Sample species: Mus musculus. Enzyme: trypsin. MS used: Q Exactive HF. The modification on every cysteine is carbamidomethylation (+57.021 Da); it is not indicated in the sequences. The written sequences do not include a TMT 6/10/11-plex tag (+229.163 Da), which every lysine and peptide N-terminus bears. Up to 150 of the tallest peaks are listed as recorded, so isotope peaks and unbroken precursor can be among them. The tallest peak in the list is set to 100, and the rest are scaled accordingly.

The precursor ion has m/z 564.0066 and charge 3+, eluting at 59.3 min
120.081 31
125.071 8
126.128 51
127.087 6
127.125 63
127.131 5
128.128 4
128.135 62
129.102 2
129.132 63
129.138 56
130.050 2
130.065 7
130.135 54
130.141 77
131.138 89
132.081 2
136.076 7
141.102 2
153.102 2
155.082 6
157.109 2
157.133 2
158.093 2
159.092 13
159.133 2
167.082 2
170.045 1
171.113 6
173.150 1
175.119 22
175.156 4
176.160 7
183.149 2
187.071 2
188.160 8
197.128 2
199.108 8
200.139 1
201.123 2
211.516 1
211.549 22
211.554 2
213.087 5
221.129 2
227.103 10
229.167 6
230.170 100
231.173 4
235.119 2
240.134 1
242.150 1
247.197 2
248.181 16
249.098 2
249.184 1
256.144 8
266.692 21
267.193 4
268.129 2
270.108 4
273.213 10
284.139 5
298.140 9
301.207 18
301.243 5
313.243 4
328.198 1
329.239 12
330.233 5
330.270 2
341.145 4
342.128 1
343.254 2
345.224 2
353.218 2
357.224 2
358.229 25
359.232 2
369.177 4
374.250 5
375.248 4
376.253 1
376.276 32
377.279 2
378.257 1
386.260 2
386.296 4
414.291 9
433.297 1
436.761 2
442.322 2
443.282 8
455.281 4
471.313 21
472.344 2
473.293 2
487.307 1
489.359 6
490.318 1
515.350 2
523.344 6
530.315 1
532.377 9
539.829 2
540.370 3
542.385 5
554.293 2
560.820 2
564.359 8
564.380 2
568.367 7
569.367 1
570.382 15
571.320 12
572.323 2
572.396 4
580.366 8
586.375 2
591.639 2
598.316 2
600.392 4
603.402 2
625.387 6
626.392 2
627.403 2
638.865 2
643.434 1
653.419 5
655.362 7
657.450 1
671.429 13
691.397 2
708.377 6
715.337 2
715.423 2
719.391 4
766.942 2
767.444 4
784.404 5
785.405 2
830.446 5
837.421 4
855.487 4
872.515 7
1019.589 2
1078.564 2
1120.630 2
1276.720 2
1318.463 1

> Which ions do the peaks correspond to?
230.170 tag ion | 131.138 reporter | 130.141 reporter | 127.125 reporter | 129.132 reporter | 128.135 reporter | 129.138 reporter | 130.135 reporter | 126.128 reporter | 120.081 Imm-F | 175.119 y1 | 471.313 b3 | 266.692 y2(2+) | 301.207 b1 | 570.382 b4 | 671.429 b5 | 273.213 a1 | 532.377 y2 | 414.291 b2 | 872.515 y5 | 127.131 reporter | 542.385 a4 | 653.419 b5-H2O | 341.145 int(PQD) | 855.487 y5-NH3 | 128.128 reporter | 386.296 a2 | 267.193 y2(2+)+i | 231.173 tag ion+i | 436.761 y5(2+) | 515.350 y2-NH3 | 1276.720 y9 | 638.865 y9(2+) | 158.093 y1-NH3 | 1120.630 y7 | 560.820 y7(2+) | 157.109 y1-H2O | 1019.589 y6 | 643.434 a5

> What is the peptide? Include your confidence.
* AIGVTFPQDKR, 99%

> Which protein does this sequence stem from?
Trans-1,2-dihydrobenzene-1,2-diol dehydrogenase (Dhdh, Q9DBB8), residues 323 to 333.

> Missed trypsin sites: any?
1, after K10.

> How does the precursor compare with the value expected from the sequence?
Calculation gives m/z 564.0066, hence an error of 0.0 ppm.

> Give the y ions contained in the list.
y1, y2, y5, y6, y7 and y9.